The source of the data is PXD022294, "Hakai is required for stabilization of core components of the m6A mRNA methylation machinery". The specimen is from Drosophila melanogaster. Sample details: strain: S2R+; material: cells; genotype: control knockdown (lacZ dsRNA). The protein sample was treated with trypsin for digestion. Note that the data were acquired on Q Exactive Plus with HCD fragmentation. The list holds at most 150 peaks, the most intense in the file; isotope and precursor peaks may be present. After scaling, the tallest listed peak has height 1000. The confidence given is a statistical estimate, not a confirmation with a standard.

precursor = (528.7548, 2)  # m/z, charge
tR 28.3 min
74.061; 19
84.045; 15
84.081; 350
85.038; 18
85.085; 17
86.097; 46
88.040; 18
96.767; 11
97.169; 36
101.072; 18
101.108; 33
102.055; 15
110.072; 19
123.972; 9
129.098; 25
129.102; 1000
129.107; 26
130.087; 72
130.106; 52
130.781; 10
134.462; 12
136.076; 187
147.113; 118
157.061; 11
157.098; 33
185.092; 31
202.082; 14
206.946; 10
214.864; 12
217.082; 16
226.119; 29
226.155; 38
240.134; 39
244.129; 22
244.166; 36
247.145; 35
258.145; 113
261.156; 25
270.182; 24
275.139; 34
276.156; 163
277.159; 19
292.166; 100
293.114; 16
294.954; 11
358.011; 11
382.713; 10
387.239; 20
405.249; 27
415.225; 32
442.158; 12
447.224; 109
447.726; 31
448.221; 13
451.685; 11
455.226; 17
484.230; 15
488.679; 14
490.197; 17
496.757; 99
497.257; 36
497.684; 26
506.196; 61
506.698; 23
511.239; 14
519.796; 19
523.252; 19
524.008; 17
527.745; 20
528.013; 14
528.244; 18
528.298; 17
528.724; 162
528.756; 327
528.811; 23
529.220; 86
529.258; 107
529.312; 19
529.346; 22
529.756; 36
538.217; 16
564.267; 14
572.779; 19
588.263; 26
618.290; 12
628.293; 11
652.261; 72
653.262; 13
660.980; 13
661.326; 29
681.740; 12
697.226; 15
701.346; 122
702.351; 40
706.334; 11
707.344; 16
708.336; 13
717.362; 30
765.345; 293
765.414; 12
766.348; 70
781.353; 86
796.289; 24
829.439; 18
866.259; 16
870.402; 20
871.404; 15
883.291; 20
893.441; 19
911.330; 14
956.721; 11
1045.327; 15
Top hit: YKLNM(+15.99)DEK
Confidence: 99%
Mods: oxidation on M5
Elemental formula: C45H73N11O16S
Precursor error: -0.7 ppm
Intensity explained: 71%
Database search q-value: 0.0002
Protein's organism: Drosophila melanogaster
Measured neutral mass: 1055.495 Da
Labelled peaks: 84.05 (E-H2O immonium); 84.08 (K-NH3 immonium); 85.09 (K-NH3 immonium 13C); 86.10 (L/I immonium); 88.04 (D immonium); 101.11 (K immonium); 102.06 (E immonium); 129.10 (y(1)-H2O); 130.09 (y(1)-NH3); 130.11 (y(1)-H2O 13C); 136.08 (Y immonium); 147.11 (y(1)); 258.15 (y(2)-H2O); 275.14 (b(2)-NH3); 276.16 (y(2)); 277.16 (y(2) 13C); 292.17 (b(2)); 387.24 (b(3)-H2O); 405.25 (b(3)); 415.23 (y(7)-CH4SO²⁺); 447.22 (y(7)²⁺); 447.73 (y(7)²⁺ 13C); 490.20 (LNM(+15.99)D internal); 496.76 (parent-CH4SO²⁺); 497.26 (parent-CH4SO²⁺ 13C); 528.76 (parent²⁺); 529.26 (parent²⁺ 13C); 529.76 (parent²⁺ 13C2); 538.22 (y(4)); 588.26 (y(5)-CH4SO); 652.26 (y(5)); 653.26 (y(5) 13C); 701.35 (y(6)-CH4SO); 702.35 (y(6)-CH4SO 13C); 765.35 (y(6)); 766.35 (y(6) 13C); 781.35 (b(6)); 829.44 (y(7)-CH4SO); 893.44 (y(7))